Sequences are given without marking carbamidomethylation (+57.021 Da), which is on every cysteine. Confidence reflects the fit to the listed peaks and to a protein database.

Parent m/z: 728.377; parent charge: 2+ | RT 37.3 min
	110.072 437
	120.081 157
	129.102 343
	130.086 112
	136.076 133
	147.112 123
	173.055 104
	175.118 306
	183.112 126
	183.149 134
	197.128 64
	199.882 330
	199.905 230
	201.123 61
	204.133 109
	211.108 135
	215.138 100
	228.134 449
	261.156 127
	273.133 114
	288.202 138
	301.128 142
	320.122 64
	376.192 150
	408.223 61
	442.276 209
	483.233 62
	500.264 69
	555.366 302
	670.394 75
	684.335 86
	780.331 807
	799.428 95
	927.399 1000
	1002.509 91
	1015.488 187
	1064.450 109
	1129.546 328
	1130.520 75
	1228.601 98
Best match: INVNSEEDLPGIR
How sure: 99%
Molecular formula: C61H102N18O23 | Calculated mass: 1454.7365 Da | Matched intensity: 30% | Neutral mass: 1454.739 Da | Residues whose order the peaks leave open: I1-N2, S5-E6, P10-G11
Peak labels:
	110.072 437 "n/a"
	120.081 157 "n/a"
	129.102 343 "n/a"
	130.086 112 "n/a"
	136.076 133 "n/a"
	147.112 123 "n/a"
	173.055 104 "n/a"
	175.118 306 "y(1)"
	183.112 126 "n/a"
	183.149 134 "n/a"
	197.128 64 "n/a"
	199.882 330 "n/a"
	199.905 230 "n/a"
	201.123 61 "n/a"
	204.133 109 "n/a"
	211.108 135 "b(2)-NH3"
	215.138 100 "n/a"
	228.134 449 "b(2)"
	261.156 127 "n/a"
	273.133 114 "n/a"
	288.202 138 "y(2)"
	301.128 142 "n/a"
	320.122 64 "n/a"
	376.192 150 "n/a"
	408.223 61 "n/a"
	442.276 209 "y(4)"
	483.233 62 "n/a"
	500.264 69 "n/a"
	555.366 302 "y(5)"
	670.394 75 "y(6)"
	684.335 86 "n/a"
	780.331 807 "n/a"
	799.428 95 "y(7)"
	927.399 1000 "n/a"
	1002.509 91 "n/a"
	1015.488 187 "y(9)"
	1064.450 109 "n/a"
	1129.546 328 "y(10)"
	1130.520 75 "n/a"
	1228.601 98 "y(11)"

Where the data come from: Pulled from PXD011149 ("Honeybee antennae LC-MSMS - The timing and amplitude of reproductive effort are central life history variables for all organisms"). Taxonomy: Apis mellifera. Proteins were proteolysed with trypsin. Note that the instrument was Q Exactive.